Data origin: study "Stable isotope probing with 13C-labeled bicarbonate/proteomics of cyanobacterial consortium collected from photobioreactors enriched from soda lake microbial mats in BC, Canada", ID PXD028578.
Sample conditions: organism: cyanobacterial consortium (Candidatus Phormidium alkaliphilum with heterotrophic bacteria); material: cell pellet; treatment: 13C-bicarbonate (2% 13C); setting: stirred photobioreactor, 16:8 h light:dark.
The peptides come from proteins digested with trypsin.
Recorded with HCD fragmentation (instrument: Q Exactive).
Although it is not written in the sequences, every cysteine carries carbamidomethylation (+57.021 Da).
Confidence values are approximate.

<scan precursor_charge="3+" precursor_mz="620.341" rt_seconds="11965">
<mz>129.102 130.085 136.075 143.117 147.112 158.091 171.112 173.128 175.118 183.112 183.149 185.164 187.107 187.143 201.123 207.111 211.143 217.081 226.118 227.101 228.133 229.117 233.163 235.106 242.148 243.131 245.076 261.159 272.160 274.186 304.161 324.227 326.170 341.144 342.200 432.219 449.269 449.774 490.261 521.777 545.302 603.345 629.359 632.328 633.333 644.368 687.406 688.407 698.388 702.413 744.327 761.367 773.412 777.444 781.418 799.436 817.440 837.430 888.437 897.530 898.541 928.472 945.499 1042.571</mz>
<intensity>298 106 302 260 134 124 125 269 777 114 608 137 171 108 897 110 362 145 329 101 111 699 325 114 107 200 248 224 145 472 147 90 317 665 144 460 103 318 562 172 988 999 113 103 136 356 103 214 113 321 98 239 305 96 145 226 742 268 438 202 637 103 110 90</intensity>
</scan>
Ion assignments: 175.118 is y1 +R; 274.186 is y2 +V; 490.261 is y4 +SE; 603.345 is y5 +L; 702.413 is y6 +V; 945.499 is y8 +QD; 521.777 is y9++ +P; 211.143 is b2 +LP; 324.227 is b3 +L; 629.359 is b6 +FSA; 817.440 is b8 +ST; 158.091 is y1-NH3; 928.472 is y8-NH3; 698.388 is b7-H2O; 799.436 is b8-H2O; 183.149 is a2; 341.144 is internal PQD
Shortlist:
1. LPLFSASTPQDVLSEVR (probable, 90%)
Mods: none; Elemental formula: C83H135N21O27; Intensity explained: 36%; Backbone bonds with an ion: 10 of 16; Measured neutral mass: 1858.001 Da